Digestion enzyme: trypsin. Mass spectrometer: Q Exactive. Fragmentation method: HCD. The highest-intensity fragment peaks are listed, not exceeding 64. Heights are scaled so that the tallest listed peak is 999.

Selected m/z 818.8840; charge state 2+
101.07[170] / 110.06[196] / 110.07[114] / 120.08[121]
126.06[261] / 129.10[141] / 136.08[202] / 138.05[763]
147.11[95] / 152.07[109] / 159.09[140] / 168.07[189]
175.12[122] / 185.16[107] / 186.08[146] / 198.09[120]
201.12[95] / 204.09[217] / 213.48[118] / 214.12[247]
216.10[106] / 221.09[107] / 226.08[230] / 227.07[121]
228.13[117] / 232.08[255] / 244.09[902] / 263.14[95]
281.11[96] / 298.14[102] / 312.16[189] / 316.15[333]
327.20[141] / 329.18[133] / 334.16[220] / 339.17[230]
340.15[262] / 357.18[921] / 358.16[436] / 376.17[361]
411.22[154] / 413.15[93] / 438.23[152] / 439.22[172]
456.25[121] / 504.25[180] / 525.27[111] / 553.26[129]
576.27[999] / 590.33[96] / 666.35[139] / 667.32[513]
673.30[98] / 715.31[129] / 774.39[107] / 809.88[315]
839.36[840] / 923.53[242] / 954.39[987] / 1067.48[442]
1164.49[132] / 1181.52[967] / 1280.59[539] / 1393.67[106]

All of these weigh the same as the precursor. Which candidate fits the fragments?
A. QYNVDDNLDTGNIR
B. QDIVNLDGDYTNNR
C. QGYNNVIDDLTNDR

B, i.e. QDIVNLDGDYTNNR. The b and y ion matches total 1 for A, 12 for B and 1 for C.

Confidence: firm
Marked peaks: a1 = 101.07; imm. Y = 136.08; y1 = 175.12; int VN = 214.12; a2 = 216.10; b2-H2O = 226.08; b2-NH3 = 227.07; int NL = 228.13; b2 = 244.09; int IVN = 327.20; a3 = 329.18; b3-H2O = 339.17; b3-NH3 = 340.15; b3 = 357.18; b4-H2O = 438.23; b4-NH3 = 439.22; b4 = 456.25; y4 = 504.25; b5-NH3 = 553.26; b6-NH3 = 666.35; y5 = 667.32; precursor-H2O 2+ = 809.88; y7 = 839.36; y8 = 954.39; y9 = 1067.48; y10-NH3 = 1164.49; y10 = 1181.52; y11 = 1280.59; y12 = 1393.67